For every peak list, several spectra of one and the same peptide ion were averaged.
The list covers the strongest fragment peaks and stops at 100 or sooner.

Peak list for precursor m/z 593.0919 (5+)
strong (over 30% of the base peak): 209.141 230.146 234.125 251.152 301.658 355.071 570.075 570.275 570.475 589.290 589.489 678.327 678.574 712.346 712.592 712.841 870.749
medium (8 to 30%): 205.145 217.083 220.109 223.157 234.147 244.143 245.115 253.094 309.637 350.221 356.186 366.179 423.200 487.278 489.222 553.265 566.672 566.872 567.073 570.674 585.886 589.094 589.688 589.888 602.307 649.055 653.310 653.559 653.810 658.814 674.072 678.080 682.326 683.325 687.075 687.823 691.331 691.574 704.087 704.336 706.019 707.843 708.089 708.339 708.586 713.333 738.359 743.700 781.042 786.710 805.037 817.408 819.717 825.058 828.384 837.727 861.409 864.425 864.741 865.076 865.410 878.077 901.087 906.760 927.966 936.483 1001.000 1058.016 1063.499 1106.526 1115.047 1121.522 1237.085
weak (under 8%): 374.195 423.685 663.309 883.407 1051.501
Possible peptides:
  LHVHDENNECGIGDVVEIRECRPLSK (90%)
Modifications: none | Explained intensity: 22% | Bond coverage: 8 of 25 | Taxon: Escherichia coli | Residues whose order the peaks leave open: N8-L24, S25-K26
Marked peaks: 223.157 (a2), 234.147 (y2), 244.143 (b4++), 251.152 (b2), 301.658 (b5++), 350.221 (b3), 366.179 (b6++), 423.200 (b7++), 487.278 (b4), 570.475 (y25^5), 570.674 (y25^5 13C), 589.489 (parent-H2O^5), 589.688 (parent-NH3^5), 589.888 (parent-NH3^5 13C), 602.307 (b5), 713.333 (b6-H2O), 1121.522 (b20-NH3++)

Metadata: Species: Escherichia coli. The method of fragmentation was HCD.